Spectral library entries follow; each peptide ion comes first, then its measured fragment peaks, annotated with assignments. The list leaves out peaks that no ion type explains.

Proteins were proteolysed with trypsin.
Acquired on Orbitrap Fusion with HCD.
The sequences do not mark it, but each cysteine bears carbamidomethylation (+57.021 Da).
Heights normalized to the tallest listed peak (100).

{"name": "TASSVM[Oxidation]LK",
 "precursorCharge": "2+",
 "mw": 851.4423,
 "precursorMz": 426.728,
 "MZ": [129.102, 130.086, 145.097, 147.112, 155.081, 173.092, 260.197, 343.234, 407.233, 421.175, 506.301, 593.332, 616.366, 680.364, 687.403, 751.399],
 "y": [100, 30, 72, 42, 6, 25, 8, 5, 7, 5, 4, 7, 25, 28, 4, 5],
 "label": ["y1-H2O+", "y1-NH3+", "a2+", "y1+", "b2-H2O+", "b2+", "y2+", "y3-CH4SO+", "y3+", "SSVM[Oxidation] internal", "y4+", "y5+", "y6-CH4SO+", "y6+", "y7-CH4SO+", "y7+"]}
Probability correct: 99%

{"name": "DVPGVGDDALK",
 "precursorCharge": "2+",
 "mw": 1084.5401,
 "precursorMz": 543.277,
 "MZ": [127.087, 129.102, 130.086, 147.113, 155.082, 157.097, 187.108, 215.103, 254.150, 260.197, 331.234, 426.199, 436.230, 446.261, 541.226, 561.288, 618.310, 717.378, 774.400, 871.452],
 "y": [3, 5, 3, 8, 11, 1, 32, 6, 6, 2, 4, 3, 100, 4, 4, 1, 12, 7, 20, 22],
 "label": ["PG-CO internal", "y1-H2O+", "y1-NH3+", "y1+", "PG internal", "GV internal", "a2+", "b2+", "VPG internal", "y2+", "y3+", "PGVGD internal", "y9++", "y4+", "PGVGDD internal", "y5+", "y6+", "y7+", "y8+", "y9+"]}
Probability correct: 99%